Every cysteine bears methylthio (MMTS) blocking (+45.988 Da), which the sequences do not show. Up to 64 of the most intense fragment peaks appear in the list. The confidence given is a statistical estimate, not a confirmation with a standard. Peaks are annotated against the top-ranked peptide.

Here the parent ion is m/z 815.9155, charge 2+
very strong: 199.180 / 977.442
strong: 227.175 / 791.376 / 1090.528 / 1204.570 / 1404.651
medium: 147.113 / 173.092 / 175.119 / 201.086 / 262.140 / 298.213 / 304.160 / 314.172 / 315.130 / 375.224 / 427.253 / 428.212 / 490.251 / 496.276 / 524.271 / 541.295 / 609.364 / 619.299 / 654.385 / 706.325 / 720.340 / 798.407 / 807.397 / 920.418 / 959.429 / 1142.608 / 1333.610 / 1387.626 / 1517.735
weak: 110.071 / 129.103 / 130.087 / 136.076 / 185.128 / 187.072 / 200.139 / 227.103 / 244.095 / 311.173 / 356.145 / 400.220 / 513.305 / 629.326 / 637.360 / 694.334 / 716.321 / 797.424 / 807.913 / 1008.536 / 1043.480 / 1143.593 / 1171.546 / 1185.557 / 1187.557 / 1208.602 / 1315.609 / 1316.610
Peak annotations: y(1) +K 147.113 | y(2) +D 262.140 | y(3) +I 375.224 | y(4) +D 490.251 | y(5) +E 619.299 | y(6) +T 720.340 | y(7) +A 791.376 | y(8) +E 920.418 | y(9) +G 977.442 | y(10) +L 1090.528 | y(11) +N 1204.570 | y(12) +E 1333.610 | y(13) +A 1404.651 | y(14) +L 1517.735 | b(2) +IL 227.175 | b(3) +A 298.213 | b(4) +E 427.253 | b(5) +N 541.295 | b(6) +L 654.385 | y(1)-H2O 129.103 | y(1)-NH3 130.087 | y(9)-H2O 959.429 | y(12)-H2O 1315.609 | y(13)-NH3 1387.626 | b(5)-NH3 524.271 | b(6)-NH3 637.360 | a(2) 199.180 | a(5) 513.305 | precursor-NH3++ 807.397 | internal-AT 173.092 | internal-LA 185.128 | internal-GE 187.072 | internal-AE 201.086 | internal-EN 244.095 | internal-LAE 314.172 | internal-AEN 315.130 | internal-LAEN 428.212 | y(12)-H2O 13C 1316.610
What it could be:
1. ILAENLGEATEDIDK (secure)
PTMs: none
Molecular formula: C69H115N17O28
Share of listed intensity explained: 82%
Bond coverage: 14 of 14
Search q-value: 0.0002
Species: Rattus norvegicus

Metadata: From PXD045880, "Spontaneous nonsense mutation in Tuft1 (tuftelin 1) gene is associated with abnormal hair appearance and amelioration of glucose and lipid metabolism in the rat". Biological source: Rattus norvegicus. The sample: strain: BXH6 recombinant inbred; material: liver; genotype: Tuft1 nonsense mutant. Proteins were subjected to digestion with trypsin. Mass spectrometer Orbitrap Exploris 480, fragmentation HCD.